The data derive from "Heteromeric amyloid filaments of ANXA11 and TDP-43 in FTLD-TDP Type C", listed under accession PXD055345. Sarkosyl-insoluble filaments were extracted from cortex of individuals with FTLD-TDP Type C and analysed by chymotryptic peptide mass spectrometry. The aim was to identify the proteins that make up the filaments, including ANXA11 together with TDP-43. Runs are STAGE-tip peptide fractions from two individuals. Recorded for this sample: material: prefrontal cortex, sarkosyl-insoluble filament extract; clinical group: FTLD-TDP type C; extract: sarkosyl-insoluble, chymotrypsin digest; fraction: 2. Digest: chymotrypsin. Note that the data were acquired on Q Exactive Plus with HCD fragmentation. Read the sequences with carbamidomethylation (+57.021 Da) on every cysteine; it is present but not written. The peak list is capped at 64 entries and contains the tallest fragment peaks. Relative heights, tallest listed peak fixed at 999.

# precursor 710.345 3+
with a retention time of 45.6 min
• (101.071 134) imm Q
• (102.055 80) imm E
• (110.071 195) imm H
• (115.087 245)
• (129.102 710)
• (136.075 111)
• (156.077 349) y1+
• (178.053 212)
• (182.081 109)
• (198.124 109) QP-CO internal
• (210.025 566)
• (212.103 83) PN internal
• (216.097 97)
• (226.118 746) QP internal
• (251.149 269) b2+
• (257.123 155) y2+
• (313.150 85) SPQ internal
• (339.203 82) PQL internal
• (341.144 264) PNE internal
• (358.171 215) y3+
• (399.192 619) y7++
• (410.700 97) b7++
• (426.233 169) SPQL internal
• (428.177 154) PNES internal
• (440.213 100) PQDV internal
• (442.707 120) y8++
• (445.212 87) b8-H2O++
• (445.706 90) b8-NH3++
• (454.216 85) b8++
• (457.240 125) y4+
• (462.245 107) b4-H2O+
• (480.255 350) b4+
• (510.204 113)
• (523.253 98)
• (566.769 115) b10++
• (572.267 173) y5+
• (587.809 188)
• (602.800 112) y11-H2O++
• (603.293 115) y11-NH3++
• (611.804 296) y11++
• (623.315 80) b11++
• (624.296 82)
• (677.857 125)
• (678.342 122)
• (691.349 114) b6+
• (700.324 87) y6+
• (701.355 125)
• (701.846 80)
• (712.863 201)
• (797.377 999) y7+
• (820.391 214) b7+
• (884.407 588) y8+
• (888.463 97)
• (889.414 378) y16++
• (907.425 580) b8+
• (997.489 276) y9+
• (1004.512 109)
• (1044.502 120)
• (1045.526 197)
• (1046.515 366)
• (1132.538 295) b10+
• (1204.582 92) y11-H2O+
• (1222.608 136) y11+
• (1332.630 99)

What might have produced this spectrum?
IHTQPNESPQLSPQDVTTH
Confidence: near certain

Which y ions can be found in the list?
y1, y2, y3, y4, y5, y6, y7, y8, y9, y11 and y16.